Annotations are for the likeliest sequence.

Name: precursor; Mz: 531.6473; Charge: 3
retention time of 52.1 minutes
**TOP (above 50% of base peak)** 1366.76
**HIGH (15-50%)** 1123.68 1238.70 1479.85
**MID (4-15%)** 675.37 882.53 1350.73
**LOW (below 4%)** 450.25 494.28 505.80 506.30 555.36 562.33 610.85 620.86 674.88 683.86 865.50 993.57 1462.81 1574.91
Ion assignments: y5 = 555.36, y8 = 882.53, y9^2 = 505.80, y10 = 1123.68, y11 = 1238.70, y12 = 1366.76, y13 = 1479.85, y8-17 = 865.50, y9-17 = 993.57, y11-18^2 = 610.85, y12-18^2 = 674.88, y12-17^2 = 675.37, y13-17 = 1462.81, y9^2 iso1 = 506.30
Proposed sequence: IIQDLQGNRPIIGR (prob. 99%)
Molecular formula: C69H121N23O20
Mass error: +2.7 ppm
Backbone bonds with an ion: 7 of 13
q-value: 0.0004
Measured neutral mass: 1591.920 Da

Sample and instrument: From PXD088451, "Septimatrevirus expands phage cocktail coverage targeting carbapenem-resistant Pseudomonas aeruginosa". For digestion, trypsin was used. MS used: timsTOF HT.